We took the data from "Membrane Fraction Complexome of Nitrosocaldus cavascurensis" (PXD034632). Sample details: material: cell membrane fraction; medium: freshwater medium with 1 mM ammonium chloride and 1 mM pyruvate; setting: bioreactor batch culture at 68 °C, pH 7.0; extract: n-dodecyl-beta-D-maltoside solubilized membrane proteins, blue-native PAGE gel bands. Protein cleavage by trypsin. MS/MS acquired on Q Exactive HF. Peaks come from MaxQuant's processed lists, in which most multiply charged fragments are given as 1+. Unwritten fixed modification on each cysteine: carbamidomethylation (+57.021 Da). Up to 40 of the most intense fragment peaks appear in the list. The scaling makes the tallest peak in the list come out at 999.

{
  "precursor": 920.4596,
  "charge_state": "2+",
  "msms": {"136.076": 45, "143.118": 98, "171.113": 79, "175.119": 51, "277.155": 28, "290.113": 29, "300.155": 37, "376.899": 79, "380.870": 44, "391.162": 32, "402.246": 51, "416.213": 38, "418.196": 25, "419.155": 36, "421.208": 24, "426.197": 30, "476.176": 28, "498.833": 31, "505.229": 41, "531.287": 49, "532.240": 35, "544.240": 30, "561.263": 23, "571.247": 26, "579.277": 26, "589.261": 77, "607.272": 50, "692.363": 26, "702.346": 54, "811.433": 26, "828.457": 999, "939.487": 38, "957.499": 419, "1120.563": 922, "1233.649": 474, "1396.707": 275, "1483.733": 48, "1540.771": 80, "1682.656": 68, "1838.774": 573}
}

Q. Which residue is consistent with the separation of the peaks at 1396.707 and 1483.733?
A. The peaks are 87.026 apart, matching serine (S) with residue mass 87.032.

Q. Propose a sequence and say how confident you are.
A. GLEGSYLYEPSLEQVR (99%)

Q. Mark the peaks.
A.
- 136.076: imm(Y)
- 143.118: a2
- 171.113: b2
- 175.119: y1
- 277.155: internal-YL
- 300.155: b3
- 402.246: y3
- 421.208: internal-GSYL
- 426.197: b5-H2O
- 531.287: y4
- 579.277: a6
- 589.261: b6-H2O
- 607.272: b6
- 702.346: b7-H2O
- 811.433: y7-NH3
- 828.457: y7
- 939.487: y8-H2O
- 957.499: y8
- 1120.563: y9
- 1233.649: y10
- 1396.707: y11
- 1483.733: y12
- 1540.771: y13

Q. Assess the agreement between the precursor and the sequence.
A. The calculated value is m/z 920.4598, and the resulting error is -0.2 ppm.

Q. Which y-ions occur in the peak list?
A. y1, y3, y4, y7, y8, y9, y10, y11, y12 and y13.

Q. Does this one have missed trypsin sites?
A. None were missed.